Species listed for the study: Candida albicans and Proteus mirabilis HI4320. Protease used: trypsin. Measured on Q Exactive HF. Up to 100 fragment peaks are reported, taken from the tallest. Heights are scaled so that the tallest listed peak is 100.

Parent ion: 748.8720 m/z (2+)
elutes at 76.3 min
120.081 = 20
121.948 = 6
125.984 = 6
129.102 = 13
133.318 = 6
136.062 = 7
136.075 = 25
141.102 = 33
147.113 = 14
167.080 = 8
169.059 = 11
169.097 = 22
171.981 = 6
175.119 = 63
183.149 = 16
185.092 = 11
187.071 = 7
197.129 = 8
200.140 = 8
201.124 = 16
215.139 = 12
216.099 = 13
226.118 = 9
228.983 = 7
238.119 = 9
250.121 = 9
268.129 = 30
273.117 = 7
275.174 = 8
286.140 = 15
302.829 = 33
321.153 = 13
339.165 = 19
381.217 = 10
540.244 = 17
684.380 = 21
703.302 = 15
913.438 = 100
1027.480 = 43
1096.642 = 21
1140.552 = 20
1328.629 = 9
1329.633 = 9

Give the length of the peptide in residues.
The peptide has 13 residues.

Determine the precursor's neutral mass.
1495.729 Da [(m/z − 1.00728) × 2].

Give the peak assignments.
immonium Y 136.08 | a2 141.10 | int. PS-18 167.08 | b2 169.10 | y1 175.12 | int. PS 185.09 | int. TL-18 197.13 | int. TL 215.14 | b3-18 238.12 | int. PST-18 268.13 | y2-17 273.12 | int. PST 286.14 | b4-18 339.17 | y4 540.24 | y5 703.30 | y7 913.44 | y8 1027.48 | y9 1140.55 | y11 1328.63 | y11+i 1329.63

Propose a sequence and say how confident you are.
APSTLNPLYSYDR (confidence 0.99)